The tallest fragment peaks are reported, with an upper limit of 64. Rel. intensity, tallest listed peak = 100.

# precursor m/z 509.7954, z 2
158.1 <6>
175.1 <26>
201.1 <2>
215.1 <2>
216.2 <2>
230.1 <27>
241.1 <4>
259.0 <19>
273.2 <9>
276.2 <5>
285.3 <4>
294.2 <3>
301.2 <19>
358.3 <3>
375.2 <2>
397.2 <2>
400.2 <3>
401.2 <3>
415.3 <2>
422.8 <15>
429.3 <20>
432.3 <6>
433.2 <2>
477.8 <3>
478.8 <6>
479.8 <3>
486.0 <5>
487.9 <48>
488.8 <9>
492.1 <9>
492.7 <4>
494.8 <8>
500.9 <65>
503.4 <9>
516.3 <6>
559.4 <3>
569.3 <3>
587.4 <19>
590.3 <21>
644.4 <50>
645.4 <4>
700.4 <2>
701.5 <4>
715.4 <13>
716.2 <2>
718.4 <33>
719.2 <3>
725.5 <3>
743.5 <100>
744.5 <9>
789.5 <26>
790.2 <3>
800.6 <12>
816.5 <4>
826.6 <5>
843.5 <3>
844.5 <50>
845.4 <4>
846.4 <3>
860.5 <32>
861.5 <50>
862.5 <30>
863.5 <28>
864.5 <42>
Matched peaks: {"y1-NH3": 158.1, "y1": 175.1, "a1": 273.2, "y2": 276.2, "b1": 301.2, "y3-NH3": 358.3, "y3": 375.2, "y4-NH3": 415.3, "b2": 429.3, "y4": 432.3, "y4 isotope": 433.2, "parent-H2O(2+)": 500.9, "y5": 503.4, "b3": 516.3, "a4": 559.4, "b4-H2O": 569.3, "b4": 587.4, "y6": 590.3, "b5": 644.4, "b5 isotope": 645.4, "y7-H2O": 700.4, "y7-NH3": 701.5, "a6": 715.4, "y7": 718.4, "y7 isotope": 719.2, "b6-H2O": 725.5, "b6": 743.5, "b6 isotope": 744.5, "a7": 816.5, "b7-H2O": 826.6, "b7": 844.5, "b7 isotope": 845.4}
Sequences that fit:
1) (+229.16)-AQSAGVTR, probability 0.99
Mods: a TMT 6/10/11-plex tag on the N-terminus
Monoisotopic mass: 1017.5770 Da
Error: -0.7 ppm
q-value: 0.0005
Species: Mus musculus
Measured neutral mass: 1017.576 Da

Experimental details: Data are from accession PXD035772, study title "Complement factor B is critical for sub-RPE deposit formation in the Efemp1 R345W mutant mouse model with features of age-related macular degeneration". The sample was prepared from Mus musculus. Proteolysis was carried out with trypsin. Measured on Orbitrap Fusion Lumos (CID). Expect fragment mass errors of up to 0.5 m/z.